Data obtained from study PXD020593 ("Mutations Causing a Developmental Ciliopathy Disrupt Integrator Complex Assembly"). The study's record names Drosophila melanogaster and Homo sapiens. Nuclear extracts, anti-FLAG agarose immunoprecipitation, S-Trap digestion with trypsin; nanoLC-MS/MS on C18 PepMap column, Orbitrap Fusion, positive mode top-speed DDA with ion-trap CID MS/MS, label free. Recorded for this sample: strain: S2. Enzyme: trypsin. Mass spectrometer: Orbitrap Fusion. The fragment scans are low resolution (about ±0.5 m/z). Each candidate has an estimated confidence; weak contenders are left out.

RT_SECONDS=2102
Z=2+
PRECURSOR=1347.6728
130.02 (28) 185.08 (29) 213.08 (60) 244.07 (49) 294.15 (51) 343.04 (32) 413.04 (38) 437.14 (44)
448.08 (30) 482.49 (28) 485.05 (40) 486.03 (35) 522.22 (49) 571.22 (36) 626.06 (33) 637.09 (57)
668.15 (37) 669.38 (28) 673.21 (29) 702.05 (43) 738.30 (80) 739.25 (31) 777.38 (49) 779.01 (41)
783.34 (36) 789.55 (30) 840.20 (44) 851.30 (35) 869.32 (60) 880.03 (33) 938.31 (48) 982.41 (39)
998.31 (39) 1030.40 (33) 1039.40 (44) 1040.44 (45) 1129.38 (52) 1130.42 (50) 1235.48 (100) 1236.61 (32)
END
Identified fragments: 130.02 y1-NH3; 185.08 a2; 213.08 b2; 294.15 y2; 522.22 y4; 571.22 b5; 637.09 y5; 738.30 y6; 739.25 y6 isotope; 851.30 y7; 938.31 y8; 998.31 b9; 1039.40 y9; 1235.48 y11; 1236.61 y11 isotope
Proposed peptide: LVLNMAENLDQSMPVTSITN(+0.98)EVFK
P(correct): 0.90
Elemental formula: C117H192N28O40S2 | Theoretical neutral mass: 2693.3292 Da | Precursor error: +0.7 ppm | Observed mass: 2693.331 Da | Residues whose order the peaks leave open: L1-V2, L3-M5, A6-L9, D10-M13, P14-V15, E21-V22, F23-K24